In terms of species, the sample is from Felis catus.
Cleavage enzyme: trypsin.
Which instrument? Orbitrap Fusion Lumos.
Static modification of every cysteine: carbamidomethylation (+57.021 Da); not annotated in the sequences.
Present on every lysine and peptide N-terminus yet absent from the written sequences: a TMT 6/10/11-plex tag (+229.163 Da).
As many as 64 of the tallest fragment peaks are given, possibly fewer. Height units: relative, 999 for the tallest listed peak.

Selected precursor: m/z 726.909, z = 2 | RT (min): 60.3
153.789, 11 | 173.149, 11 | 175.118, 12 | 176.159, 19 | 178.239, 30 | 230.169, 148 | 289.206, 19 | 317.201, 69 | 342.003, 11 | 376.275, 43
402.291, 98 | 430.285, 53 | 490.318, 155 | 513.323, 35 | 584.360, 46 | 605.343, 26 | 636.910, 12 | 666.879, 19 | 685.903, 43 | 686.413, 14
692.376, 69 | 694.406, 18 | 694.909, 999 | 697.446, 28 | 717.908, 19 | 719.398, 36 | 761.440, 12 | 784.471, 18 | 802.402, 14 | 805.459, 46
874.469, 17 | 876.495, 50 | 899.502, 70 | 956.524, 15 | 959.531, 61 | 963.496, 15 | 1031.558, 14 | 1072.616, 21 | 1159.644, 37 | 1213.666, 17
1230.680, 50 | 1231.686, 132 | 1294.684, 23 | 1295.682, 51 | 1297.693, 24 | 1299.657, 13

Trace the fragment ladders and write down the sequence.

The precursor at m/z 726.909, charge 2+, has a neutral mass of 1451.803 Da.

y series, C-terminal residue first, counted from water plus a proton (19.018):
y1 376.275: +357.257 = K(+229.16)
y? 490.318: +114.043 = perhaps N, or G + G
y? 605.343: +115.025 = D
y? 692.376: +87.033 = S
y? 805.459: +113.083 = L/I
y? 876.495: +71.036 = A
Step from the final y ion to the whole peptide (MH+): 576.32 = an open gap

b ladder from the N-terminus, baseline proton = 1.007:
b1 317.201: +316.194 = S with the terminal +229.16
b2 430.285: +113.084 = L/I
b? 761.440: +331.155 = an open gap
b? 963.496: +202.056 = a mass that would fit D + S
Whole peptide (MH+, less water) minus the last b ion: 471.30 = a mass that would fit K(+229.16) + N

The complement of y 876.495 lies 147.04 from b 430.285: M(+15.99)

Combined: SLM(ox)ALSD<gap 114.043>K. These steps give only the mass of each gap. Read L as L or I.

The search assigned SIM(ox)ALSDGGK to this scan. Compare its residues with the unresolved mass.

114.043 = GG (calculated 114.043)
The peptide's calculated mass is 1451.806 Da.

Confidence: confident
Assignments: 376.275 [y1] | 490.318 [y3] | 605.343 [y4] | 692.376 [y5] | 805.459 [y6] | 876.495 [y7] | 317.201 [b1] | 430.285 [b2] | 761.440 [b5] | 963.496 [b7] | 959.531 [y8-CH4SO] | 1072.616 [y9-CH4SO] | 513.323 [b3-CH4SO] | 584.360 [b4-CH4SO] | 697.446 [b5-CH4SO] | 784.471 [b6-CH4SO] | 899.502 [b7-CH4SO] | 956.524 [b8-CH4SO] | 289.206 [a1] | 402.291 [a2] | 694.909 [prec-CH4SO++] | 717.908 [prec-H2O++] | 230.169 [tag ion]